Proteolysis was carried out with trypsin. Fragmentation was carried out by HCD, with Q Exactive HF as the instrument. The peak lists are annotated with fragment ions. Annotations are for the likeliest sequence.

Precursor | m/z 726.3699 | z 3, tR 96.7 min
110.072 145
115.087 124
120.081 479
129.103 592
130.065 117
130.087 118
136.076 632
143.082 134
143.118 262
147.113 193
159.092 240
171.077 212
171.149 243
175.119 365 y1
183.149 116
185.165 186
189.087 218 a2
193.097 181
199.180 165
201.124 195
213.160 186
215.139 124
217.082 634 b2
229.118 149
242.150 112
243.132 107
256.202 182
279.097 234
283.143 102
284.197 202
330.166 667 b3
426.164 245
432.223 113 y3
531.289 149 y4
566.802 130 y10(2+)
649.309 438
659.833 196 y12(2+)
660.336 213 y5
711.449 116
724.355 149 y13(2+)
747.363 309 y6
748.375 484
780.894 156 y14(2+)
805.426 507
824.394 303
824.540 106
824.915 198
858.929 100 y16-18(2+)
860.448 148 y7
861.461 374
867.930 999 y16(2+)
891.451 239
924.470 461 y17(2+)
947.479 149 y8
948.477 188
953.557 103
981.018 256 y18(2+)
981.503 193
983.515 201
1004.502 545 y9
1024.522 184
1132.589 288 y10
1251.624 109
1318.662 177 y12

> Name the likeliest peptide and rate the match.
1. TDLLSSLEGEKGSLSEVQER, almost certain, 99%

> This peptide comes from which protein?
Myosin heavy chain, muscle (GEV33_005107, A0A8J6HQ90), residues 1287 to 1306.